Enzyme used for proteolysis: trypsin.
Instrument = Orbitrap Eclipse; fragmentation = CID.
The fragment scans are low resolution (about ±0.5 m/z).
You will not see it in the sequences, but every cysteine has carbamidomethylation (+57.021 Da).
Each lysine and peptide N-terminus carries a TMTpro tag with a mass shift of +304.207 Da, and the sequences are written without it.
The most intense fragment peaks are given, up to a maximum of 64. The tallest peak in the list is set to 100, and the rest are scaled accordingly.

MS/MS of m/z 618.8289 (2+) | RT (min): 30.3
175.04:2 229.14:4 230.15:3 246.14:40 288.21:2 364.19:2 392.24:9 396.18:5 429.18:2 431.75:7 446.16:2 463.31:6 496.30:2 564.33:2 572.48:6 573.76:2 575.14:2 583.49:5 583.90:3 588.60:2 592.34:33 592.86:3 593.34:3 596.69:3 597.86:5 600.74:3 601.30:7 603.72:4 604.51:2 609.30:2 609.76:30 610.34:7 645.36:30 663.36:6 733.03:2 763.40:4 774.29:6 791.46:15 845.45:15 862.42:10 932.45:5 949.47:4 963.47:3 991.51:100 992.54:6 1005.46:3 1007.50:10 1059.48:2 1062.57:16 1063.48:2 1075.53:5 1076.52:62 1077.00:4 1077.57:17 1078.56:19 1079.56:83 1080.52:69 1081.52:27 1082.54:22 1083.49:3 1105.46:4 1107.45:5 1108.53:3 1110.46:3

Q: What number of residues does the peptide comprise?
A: It contains 9 residues.

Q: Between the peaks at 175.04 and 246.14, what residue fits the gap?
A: The spacing comes out at 71.10. That corresponds to alanine (A), residue mass 71.04.

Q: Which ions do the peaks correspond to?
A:
| m/z | ion |
|---|---|
| 175.04 | y1 |
| 246.14 | y2 |
| 446.16 | y4 |
| 645.36 | y6 |
| 845.45 | y8 |
| 392.24 | b1 |
| 463.31 | b2 |
| 592.34 | b3 |
| 663.36 | b4 |
| 791.46 | b5 |
| 862.42 | b6 |
| 991.51 | b7 |
| 1062.57 | b8 |
| 229.14 | y2-NH3 |
| 429.18 | y4-NH3 |
| 364.19 | a1 |
| 564.33 | a3 |
| 763.40 | a5 |
| 609.76 | parent-H2O^2 |
| 992.54 | b7 iso1 |
| 1063.48 | b8 iso1 |

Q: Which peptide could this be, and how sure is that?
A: SAEAQAEAR
Chance of being right: 0.99

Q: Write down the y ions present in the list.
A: y1, y2, y4, y6 and y8.